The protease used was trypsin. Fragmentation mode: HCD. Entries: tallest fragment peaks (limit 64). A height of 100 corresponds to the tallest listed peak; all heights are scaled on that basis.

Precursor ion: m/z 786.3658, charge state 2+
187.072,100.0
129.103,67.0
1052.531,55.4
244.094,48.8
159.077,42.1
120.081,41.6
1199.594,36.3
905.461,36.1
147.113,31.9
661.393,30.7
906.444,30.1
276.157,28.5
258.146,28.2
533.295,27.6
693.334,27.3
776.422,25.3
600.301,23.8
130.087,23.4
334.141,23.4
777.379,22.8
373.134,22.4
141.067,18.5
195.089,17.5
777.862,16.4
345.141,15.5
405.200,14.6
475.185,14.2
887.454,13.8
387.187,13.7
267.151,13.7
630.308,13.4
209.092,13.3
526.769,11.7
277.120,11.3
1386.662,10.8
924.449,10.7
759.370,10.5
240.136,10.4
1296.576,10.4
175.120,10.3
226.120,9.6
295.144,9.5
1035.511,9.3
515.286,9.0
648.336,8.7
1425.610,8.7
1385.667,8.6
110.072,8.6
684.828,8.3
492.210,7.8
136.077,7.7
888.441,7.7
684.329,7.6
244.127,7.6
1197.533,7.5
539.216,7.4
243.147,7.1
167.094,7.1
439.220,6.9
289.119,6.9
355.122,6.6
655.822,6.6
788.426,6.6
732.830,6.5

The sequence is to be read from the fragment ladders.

With m/z 786.3658 and charge 2+, the precursor has a neutral mass of 1570.717 Da.

y ladder as read from the C-terminus, with water plus a proton (19.018) as the base:
y1 147.113: +128.095 = K
y2 276.157: +129.044 = E
y3 405.200: +129.043 = E
y4 533.295: +128.095 = K
y5 661.393: +128.098 = K
y6 776.422: +115.029 = D
y7 905.461: +129.039 = E
y8 1052.531: +147.070 = F
y9 1199.594: +147.063 = F
y(n) 1385.667: +186.073 = a gap, perhaps W, or A + D, or E + G
The gap from the last y ion to the whole peptide (MH+) is 186.06, which corresponds to a gap, perhaps A + D, or E + G

b-ion series, N-terminus onward, starting at 1.007 (a proton):
b(n) 187.072: +186.065 = a gap, perhaps W, or A + D, or E + G
b(n) 244.094: +57.022 = G
b(n) 373.134: +129.040 = E
b(n) 1296.576: +923.442 = unidentified residues
b(n) 1425.610: +129.034 = E
Spacing between the final b ion and MH+ minus water: 128.10 = K

These steps get as far as <186.065>GEFFEDKKEEK, leaving the gaps open.

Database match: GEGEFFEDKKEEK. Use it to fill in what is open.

Gap 186.065 -> GE (186.064)
Its calculated mass is 1570.715 Da, and the precursor gives 1570.717.

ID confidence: 99%
Marked peaks:
* 187.072 = b2
* 129.103 = y1-H2O
* 1052.531 = y8
* 244.094 = b3
* 159.077 = a2
* 120.081 = imm(F)
* 1199.594 = y9
* 905.461 = y7
* 147.113 = y1
* 661.393 = y5
* 276.157 = y2
* 258.146 = y2-H2O
* 533.295 = y4
* 693.334 = y11++
* 776.422 = y6
* 600.301 = y9++
* 130.087 = y1-NH3
* 334.141 = int GEF
* 373.134 = b4
* 777.862 = prec-NH3++
* 345.141 = a4
* 405.200 = y3
* 887.454 = y7-H2O
* 387.187 = y3-H2O
* 267.151 = int FF-CO
* 526.769 = y8++
* 277.120 = int EF
* 1386.662 = y11 isotope
* 1296.576 = b11
* 295.144 = int FF
* 1035.511 = y8-NH3
* 515.286 = y4-H2O
* 1425.610 = b12
* 1385.667 = y11
* 684.828 = y11-NH3++
* 888.441 = y7-NH3
* 684.329 = y11-H2O++
* 539.216 = int FFED
* 355.122 = b4-H2O
* 655.822 = y10-H2O++